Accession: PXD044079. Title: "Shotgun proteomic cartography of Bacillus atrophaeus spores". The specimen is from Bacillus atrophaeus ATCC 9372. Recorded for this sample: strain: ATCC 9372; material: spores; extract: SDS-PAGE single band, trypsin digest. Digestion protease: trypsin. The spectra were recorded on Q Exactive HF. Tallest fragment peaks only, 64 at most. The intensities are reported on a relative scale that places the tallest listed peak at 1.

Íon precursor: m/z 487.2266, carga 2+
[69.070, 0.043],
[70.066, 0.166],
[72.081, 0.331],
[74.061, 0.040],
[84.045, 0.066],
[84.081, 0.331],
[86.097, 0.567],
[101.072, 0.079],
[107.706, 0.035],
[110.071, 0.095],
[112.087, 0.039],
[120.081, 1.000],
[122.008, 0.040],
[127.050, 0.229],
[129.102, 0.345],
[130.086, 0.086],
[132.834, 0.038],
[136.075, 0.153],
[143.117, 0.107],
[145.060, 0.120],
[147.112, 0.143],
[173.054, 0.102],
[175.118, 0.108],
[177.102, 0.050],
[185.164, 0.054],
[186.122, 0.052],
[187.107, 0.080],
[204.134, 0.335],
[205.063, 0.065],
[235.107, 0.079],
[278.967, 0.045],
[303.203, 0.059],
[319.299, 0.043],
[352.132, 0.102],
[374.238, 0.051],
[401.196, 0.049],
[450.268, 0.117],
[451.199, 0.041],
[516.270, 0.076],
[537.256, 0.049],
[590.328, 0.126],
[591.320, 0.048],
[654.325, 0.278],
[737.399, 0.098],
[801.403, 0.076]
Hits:
1) GDFGM(ox)FVGK [secure, 99%]
Mass error: +1.2 ppm
Bond coverage: 6 of 8
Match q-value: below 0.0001
Source protein: Nucleoside diphosphate kinase (ndk, A0ABM5LXW5)
Species: Bacillus atrophaeus
Interpreted peaks:
* 72.081 = immonium V
* 84.081 = immonium K-NH3
* 120.081 = immonium F
* 129.102 = y1-H2O+
* 130.086 = y1-NH3+
* 145.060 = a2+
* 147.112 = y1+
* 173.054 = b2+
* 186.122 = y2-H2O+
* 187.107 = y2-NH3+
* 204.134 = y2+
* 205.063 = int. GM(ox)
* 303.203 = y3+
* 352.132 = int. FGM(ox)
* 401.196 = y7++
* 450.268 = y4+
* 451.199 = int. GM(ox)FV
* 590.328 = y6-CH4SO+
* 654.325 = y6+
* 737.399 = y7-CH4SO+
* 801.403 = y7+